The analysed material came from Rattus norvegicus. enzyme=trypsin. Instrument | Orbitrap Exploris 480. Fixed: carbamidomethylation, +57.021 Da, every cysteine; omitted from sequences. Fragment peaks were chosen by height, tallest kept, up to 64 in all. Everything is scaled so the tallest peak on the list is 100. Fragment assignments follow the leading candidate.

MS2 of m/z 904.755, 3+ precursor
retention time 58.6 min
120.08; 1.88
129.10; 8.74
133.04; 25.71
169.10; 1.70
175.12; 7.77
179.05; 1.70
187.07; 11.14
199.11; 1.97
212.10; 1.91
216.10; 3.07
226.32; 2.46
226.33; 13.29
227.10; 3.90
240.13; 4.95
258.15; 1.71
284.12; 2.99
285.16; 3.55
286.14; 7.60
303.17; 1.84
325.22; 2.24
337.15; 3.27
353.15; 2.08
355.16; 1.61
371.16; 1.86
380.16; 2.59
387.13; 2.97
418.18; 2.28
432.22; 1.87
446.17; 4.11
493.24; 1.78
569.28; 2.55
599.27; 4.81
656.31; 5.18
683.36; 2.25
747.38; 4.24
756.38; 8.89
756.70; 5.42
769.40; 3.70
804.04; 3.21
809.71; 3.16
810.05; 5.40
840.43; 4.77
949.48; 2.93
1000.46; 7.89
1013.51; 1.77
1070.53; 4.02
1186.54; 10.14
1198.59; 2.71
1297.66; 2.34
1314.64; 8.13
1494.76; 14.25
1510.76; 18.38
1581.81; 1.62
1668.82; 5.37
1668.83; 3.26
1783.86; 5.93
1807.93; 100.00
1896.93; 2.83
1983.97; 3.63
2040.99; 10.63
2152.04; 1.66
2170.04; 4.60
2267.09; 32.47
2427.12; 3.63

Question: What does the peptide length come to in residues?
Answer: Residue count: 24.

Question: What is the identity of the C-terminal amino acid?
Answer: Arginine, written R.

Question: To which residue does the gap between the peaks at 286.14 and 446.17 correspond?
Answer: The match is cysteine (C) with carbamidomethylation: gap 160.03, residue mass 160.03.

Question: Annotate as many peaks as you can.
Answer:
| m/z | ion |
|---|---|
| 133.04 | Imm-C(cam) |
| 175.12 | y1 |
| 187.07 | b2 |
| 258.15 | a3 |
| 284.12 | int(PEG) |
| 286.14 | b3 |
| 325.22 | int(PVK) |
| 371.16 | int(PEGS) |
| 387.13 | int(CPE) |
| 418.18 | a4 |
| 432.22 | y3 |
| 446.17 | b4 |
| 569.28 | y4 |
| 599.27 | int(PEGSID) |
| 656.31 | y5 |
| 769.40 | y6 |
| 809.71 | y21+++ |
| 810.05 | y21+++ iso1 |
| 840.43 | y7 |
| 1000.46 | y8 |
| 1186.54 | y9 |
| 1314.64 | y10 |
| 1510.76 | y12 |
| 1668.83 | y14 |
| 1783.86 | y15 |
| 1896.93 | y16 |
| 1983.97 | y17 |
| 2040.99 | y18 |
| 2152.04 | y19-H2O |
| 2170.04 | y19 |
| 2267.09 | y20 |
| 2427.12 | y21 |

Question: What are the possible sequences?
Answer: EGVCPEGSIDSAPVKWCALSHQER, probability 99%